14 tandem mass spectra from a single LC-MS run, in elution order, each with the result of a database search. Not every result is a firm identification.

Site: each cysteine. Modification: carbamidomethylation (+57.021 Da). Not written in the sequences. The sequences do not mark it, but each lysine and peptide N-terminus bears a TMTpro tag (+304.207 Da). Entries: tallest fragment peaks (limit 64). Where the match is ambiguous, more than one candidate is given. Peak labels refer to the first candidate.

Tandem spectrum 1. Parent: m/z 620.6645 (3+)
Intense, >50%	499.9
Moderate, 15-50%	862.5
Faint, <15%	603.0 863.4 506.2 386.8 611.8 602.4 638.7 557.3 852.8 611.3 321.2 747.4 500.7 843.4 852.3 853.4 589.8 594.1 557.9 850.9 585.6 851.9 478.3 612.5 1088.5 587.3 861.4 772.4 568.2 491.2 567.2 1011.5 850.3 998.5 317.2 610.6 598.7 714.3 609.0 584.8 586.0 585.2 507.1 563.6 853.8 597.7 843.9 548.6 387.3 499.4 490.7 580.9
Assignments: 386.8 = y7^2+ | 499.9 = y9^2+ | 557.3 = y10^2+ | 747.4 = b4 | 843.4 = b13^2+ | 862.5 = b5 | 863.4 = b5 isotope
Call: ALEEDPELRGEAAR
ID confidence: 90%
Close rivals: nothing close

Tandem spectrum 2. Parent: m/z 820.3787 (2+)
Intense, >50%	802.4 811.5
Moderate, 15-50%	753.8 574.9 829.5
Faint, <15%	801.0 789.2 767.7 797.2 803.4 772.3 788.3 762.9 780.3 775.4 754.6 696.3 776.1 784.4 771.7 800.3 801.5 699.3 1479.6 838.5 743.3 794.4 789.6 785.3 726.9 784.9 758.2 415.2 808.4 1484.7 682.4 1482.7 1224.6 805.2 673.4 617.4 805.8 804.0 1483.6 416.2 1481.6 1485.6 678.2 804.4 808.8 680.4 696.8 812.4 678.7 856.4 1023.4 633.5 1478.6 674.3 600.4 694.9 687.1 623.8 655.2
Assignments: 574.9 = b8^2+ | 600.4 = b3-NH3 | 617.4 = b3 | 696.3 = b4-H2O or b10^2+ | 753.8 = b11^2+ | 829.5 = b5 | 1023.4 = y9
Call: GVRPDFGDNEDD
ID confidence: 90%
Close rivals: nothing close

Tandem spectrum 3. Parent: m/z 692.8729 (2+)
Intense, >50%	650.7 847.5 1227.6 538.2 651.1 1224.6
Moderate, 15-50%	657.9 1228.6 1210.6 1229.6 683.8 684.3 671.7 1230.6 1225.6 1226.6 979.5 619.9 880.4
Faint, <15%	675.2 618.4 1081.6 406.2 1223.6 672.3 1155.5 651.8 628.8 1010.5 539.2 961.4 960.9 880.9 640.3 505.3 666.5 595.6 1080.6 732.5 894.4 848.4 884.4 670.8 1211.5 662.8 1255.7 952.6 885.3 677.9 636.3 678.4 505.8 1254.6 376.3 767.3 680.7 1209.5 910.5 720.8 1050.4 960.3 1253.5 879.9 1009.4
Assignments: 406.2 = b1 | 505.3 = b2 | 538.2 = y4 | 539.2 = y4 isotope | 618.4 = b3 | 636.3 = y5-NH3 | 683.8 = p-H2O^2+ | 732.5 = b4 | 767.3 = y6 | 847.5 = b5 | 848.4 = b5 isotope | 880.4 = y7 | 961.4 = y8-H2O | 979.5 = y8 | 1010.5 = b6 | 1081.6 = b7 | 1210.6 = b8 | 1211.5 = b8 isotope
Call: TVINDYAER
ID confidence: 99%
Close rivals: nothing close

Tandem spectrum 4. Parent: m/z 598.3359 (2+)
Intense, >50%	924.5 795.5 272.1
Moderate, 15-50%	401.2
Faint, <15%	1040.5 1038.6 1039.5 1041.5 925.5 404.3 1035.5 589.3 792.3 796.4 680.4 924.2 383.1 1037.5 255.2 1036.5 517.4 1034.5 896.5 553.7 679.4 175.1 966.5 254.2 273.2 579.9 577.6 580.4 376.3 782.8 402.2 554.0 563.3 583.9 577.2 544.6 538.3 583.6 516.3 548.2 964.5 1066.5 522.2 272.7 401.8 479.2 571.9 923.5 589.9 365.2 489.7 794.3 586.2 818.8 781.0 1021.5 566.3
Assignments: 175.1 = y1 | 255.2 = y2-NH3 | 272.1 = y2 | 383.1 = y3-H2O | 401.2 = y3 | 404.3 = b1 | 517.4 = b2 | 589.3 = p-H2O^2+ | 679.4 = y5 | 680.4 = b3 | 792.3 = y6 | 795.5 = b4 | 796.4 = b4 isotope | 896.5 = a5 | 924.5 = b5 | 925.5 = b5 isotope
Call: VLYDEPR
ID confidence: 99%
Close rivals: nothing close

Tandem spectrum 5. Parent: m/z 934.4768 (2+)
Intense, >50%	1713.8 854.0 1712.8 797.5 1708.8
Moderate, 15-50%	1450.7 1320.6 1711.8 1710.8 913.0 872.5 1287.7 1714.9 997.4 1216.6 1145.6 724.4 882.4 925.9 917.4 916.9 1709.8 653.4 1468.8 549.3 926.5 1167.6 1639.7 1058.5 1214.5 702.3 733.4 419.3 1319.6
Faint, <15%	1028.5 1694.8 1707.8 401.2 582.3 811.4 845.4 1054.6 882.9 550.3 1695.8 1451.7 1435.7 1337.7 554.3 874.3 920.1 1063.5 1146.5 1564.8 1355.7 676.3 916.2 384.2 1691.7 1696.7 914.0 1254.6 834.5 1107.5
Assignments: 549.3 = b2 | 550.3 = b2 isotope | 1319.6 = y13
Call: EDWATQATGSATVAR
ID confidence: 60%
Close rivals: nothing close

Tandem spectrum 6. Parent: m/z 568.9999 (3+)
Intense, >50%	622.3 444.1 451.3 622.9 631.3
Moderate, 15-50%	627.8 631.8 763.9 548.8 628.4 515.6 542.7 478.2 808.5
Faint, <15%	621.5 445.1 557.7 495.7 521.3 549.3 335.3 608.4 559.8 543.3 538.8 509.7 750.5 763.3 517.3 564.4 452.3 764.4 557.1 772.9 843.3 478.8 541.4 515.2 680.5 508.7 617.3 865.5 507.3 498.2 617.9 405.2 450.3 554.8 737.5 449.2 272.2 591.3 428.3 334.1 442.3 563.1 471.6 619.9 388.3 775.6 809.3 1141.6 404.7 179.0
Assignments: 449.2 = y5^2+ | 451.3 = y1 | 452.3 = y1 isotope | 478.2 = b6^2+ | 517.3 = b2 | 542.7 = b7^2+ | 564.4 = y2 | 621.5 = y3 | 627.8 = b9^2+ | 680.5 = b3 | 737.5 = b4 | 750.5 = y4 | 808.5 = b5 | 809.3 = b5 isotope | 1141.6 = b8
Call: IVYGAM[+15.9949]EGLK
ID confidence: 90%
Close rivals: nothing close

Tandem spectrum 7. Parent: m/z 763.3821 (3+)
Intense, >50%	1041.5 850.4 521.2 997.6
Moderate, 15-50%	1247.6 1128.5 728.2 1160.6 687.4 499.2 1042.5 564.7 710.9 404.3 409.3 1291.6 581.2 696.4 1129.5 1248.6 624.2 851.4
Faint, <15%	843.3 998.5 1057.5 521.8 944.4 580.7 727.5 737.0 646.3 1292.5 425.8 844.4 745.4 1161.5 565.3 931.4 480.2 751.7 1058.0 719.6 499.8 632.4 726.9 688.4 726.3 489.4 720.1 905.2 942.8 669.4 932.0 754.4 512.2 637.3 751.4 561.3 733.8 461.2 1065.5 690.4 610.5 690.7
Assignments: 404.3 = b1 | 409.3 = y3 | 480.2 = y4 | 499.2 = b6^2+ | 512.2 = y9-H2O^2+ | 521.2 = y9^2+ | 564.7 = y10^2+ | 581.2 = y5 | 624.2 = b8^2+ | 637.3 = y11-H2O^2+ | 646.3 = y11^2+ | 669.4 = b4-H2O | 687.4 = b4 | 688.4 = b4 isotope | 696.4 = y6 | 710.9 = y12-H2O^2+ | 720.1 = y12^2+ | 843.3 = y7 | 850.4 = b5 | 851.4 = b5 isotope | 942.8 = y16^2+ | 944.4 = y8 | 997.6 = b6 | 998.5 = b6 isotope | 1041.5 = y9 | 1042.5 = y9 isotope | 1057.5 = b16^2+ | 1128.5 = y10 | 1129.5 = y10 isotope | 1160.6 = b7 | 1161.5 = b7 isotope | 1247.6 = b8 | 1248.6 = b8 isotope | 1291.6 = y11 | 1292.5 = y11 isotope
Call: VPGEYFYSPTFDTAPHR
ID confidence: 99%
Close rivals: nothing close

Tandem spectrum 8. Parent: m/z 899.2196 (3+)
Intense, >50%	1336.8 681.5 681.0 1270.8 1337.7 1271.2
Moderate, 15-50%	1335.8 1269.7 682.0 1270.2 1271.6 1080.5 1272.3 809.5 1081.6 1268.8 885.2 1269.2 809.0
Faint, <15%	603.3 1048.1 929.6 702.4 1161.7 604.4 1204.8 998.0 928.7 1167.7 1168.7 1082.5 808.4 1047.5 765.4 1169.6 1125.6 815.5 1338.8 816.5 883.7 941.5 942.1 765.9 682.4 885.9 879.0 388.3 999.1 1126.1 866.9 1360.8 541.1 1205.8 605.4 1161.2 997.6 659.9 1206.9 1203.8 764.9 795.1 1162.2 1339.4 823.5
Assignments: 541.1 = y12^2+ | 603.3 = b4 | 681.0 = b8^2+ | 702.4 = b5 | 765.4 = b10^2+ | 809.0 = b11^2+ | 815.5 = b6 | 885.9 = b13^2+ | 928.7 = b7 | 998.0 = y18^2+ | 1047.5 = y19^2+ | 1080.5 = y12 | 1081.6 = y12 isotope | 1125.6 = y21^2+ or b19-H2O^2+ | 1167.7 = y13 | 1335.8 = y15 | 1360.8 = b8
Call: AAGVVLLKPASPGTGVIAGGPVR
ID confidence: 90%
Close rivals: nothing close

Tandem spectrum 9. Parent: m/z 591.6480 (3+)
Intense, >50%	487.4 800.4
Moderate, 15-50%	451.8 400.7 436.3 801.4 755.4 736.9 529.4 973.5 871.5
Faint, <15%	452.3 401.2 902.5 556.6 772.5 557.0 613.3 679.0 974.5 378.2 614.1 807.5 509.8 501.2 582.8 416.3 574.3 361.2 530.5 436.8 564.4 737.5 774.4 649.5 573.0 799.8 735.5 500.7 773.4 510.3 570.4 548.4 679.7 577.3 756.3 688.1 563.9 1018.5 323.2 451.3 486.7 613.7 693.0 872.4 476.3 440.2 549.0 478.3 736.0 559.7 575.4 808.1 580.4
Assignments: 361.2 = y2 | 400.7 = y6^2+ | 436.3 = y7^2+ | 451.8 = b5^2+ | 476.3 = y3 | 487.4 = b6^2+ | 509.8 = y8^2+ | 564.4 = a3 | 755.4 = b4 | 756.3 = b4 isotope | 800.4 = y6 | 801.4 = y6 isotope | 871.5 = y7 | 872.4 = y7 isotope | 902.5 = b5 | 973.5 = b6 | 974.5 = b6 isotope | 1018.5 = y8
Call: STVYFAPNIDWR
ID confidence: 90%
Close rivals: nothing close

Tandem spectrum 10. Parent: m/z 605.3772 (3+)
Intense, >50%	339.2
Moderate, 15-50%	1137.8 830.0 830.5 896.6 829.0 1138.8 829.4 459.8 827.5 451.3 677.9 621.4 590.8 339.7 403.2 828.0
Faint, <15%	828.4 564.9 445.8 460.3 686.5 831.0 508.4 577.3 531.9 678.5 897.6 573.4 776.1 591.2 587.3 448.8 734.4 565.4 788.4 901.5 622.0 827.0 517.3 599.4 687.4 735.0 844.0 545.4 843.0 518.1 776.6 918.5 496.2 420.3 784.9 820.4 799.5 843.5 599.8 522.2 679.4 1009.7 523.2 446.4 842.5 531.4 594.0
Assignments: 339.2 = b3^2+ | 403.2 = b4^2+ | 448.8 = y8^2+ | 459.8 = b5^2+ | 460.3 = y4 | 508.4 = b6^2+ | 545.4 = b2-NH3 | 564.9 = b7^2+ | 573.4 = y5 | 621.4 = b8^2+ | 686.5 = y6 | 687.4 = y6 isotope | 734.4 = b10^2+ | 776.1 = b11-H2O^2+ | 784.9 = b11^2+ | 788.4 = b4-NH3 | 799.5 = y7 | 896.6 = y8 | 897.6 = y8 isotope | 901.5 = b5-NH3 | 918.5 = b5 | 1009.7 = y9 | 1137.8 = y10 | 1138.8 = y10 isotope
Call: RTDQLPIILLTAR
ID confidence: 99%
Close rivals: nothing close

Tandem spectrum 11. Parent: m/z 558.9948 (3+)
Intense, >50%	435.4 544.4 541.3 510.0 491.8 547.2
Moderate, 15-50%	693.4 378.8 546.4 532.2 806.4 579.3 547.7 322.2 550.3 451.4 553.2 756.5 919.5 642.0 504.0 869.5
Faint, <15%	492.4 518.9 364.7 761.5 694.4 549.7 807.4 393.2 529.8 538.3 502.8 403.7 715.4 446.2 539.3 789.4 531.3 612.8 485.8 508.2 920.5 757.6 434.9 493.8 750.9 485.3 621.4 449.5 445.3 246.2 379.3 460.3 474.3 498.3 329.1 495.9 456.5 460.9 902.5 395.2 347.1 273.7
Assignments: 246.2 = y2 | 347.1 = y5^2+ | 393.2 = y3 | 403.7 = y6^2+ | 435.4 = b5^2+ | 460.3 = y7^2+ | 491.8 = b6^2+ | 546.4 = b2 | 553.2 = p-H2O^3+ | 579.3 = y4 | 642.0 = b8^2+ | 693.4 = y5 | 694.4 = y5 isotope | 715.4 = b9^2+ | 750.9 = b10^2+ | 756.5 = b4 | 757.6 = b4 isotope | 789.4 = y6-NH3 | 806.4 = y6 | 807.4 = y6 isotope | 869.5 = b5 | 902.5 = y7-NH3 | 919.5 = y7 | 920.5 = y7 isotope
Call: LQPLLLNWM[+15.9949]AR
ID confidence: 99%
Close rivals: nothing close

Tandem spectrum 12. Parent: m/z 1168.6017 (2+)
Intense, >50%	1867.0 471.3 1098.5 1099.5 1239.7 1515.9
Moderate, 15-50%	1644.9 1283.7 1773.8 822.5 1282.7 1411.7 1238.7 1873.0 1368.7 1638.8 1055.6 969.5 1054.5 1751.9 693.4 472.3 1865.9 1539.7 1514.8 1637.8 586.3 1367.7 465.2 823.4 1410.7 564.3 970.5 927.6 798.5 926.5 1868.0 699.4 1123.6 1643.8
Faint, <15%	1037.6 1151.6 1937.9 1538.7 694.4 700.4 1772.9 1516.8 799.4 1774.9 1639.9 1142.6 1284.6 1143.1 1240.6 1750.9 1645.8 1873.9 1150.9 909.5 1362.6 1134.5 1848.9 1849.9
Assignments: 465.2 = b1 | 471.3 = y4 | 472.3 = y4 isotope | 564.3 = b2 | 586.3 = y5 | 693.4 = b3 | 694.4 = b3 isotope | 699.4 = y6 | 798.5 = y7 | 799.4 = y7 isotope | 822.5 = b4 | 823.4 = b4 isotope | 909.5 = y8-NH3 | 926.5 = y8 | 927.6 = y16-H2O^2+ | 969.5 = b5 | 970.5 = b5 isotope | 1037.6 = y9-NH3 | 1054.5 = y9 | 1098.5 = b6 | 1099.5 = b6 isotope | 1151.6 = b7-H2O | 1238.7 = y11 | 1282.7 = b8 | 1367.7 = y12 | 1410.7 = b9 | 1514.8 = y13 | 1538.7 = b10 | 1637.8 = b11 | 1643.8 = y14 | 1750.9 = b12 | 1772.9 = y15 | 1848.9 = b13-NH3 | 1849.9 = b13-NH3 isotope | 1865.9 = b13
Call: CVEEFEALQQVLDAQPR
ID confidence: 99%
Close rivals: nothing close

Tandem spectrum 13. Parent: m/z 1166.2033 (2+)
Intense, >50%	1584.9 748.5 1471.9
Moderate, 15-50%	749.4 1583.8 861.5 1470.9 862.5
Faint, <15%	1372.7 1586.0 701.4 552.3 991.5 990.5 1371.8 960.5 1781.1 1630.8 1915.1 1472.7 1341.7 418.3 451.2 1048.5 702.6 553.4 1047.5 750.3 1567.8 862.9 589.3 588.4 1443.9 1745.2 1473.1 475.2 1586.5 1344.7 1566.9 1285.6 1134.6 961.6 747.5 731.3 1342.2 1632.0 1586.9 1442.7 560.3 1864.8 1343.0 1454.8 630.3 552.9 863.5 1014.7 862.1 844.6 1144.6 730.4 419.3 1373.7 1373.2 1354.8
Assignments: 418.3 = b1 | 419.3 = b1 isotope | 451.2 = y1 | 475.2 = b2 | 552.3 = y2 | 560.3 = a3 | 588.4 = b3 | 701.4 = b4 | 702.6 = b4 isotope | 748.5 = y4 | 749.4 = y4 isotope | 861.5 = y5 or b5 | 960.5 = y6 | 961.6 = y6 isotope | 990.5 = b6 | 1047.5 = b7 | 1144.6 = b8-NH3 | 1341.7 = y10 | 1371.8 = b10 | 1470.9 = y11 | 1566.9 = b12-NH3 | 1583.8 = b12 | 1630.8 = y12
Call: LGLICEGNPLVIPVTK
ID confidence: 99%
Close rivals: nothing close

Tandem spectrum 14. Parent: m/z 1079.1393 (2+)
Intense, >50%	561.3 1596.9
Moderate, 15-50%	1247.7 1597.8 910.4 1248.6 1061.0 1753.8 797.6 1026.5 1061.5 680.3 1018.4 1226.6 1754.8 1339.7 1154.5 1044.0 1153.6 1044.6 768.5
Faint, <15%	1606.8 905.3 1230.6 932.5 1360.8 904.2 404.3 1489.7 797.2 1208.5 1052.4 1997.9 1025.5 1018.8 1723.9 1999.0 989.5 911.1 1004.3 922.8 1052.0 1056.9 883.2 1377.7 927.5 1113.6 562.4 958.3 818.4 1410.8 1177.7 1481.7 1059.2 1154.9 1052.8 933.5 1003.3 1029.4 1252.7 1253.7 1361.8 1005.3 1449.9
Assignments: 797.6 = b4 | 910.4 = b5 | 989.5 = b6-H2O | 1177.7 = b8 | 1230.6 = b9-H2O | 1247.7 = y12 | 1360.8 = y13 | 1489.7 = b11 or y14 | 1723.9 = y16
Call: EYAELPGLALQILPLGR
ID confidence: 90%
Close rivals: nothing close

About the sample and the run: Organism of origin: Streptomyces formicae. The sample: material: whole-cell biomass; medium: SFM agar; time: 5 days growth. Enzymatic digestion was performed using trypsin. Precursors were fragmented using CID; instrument: Orbitrap Eclipse. MS2 resolution: low (0.5 m/z tolerance).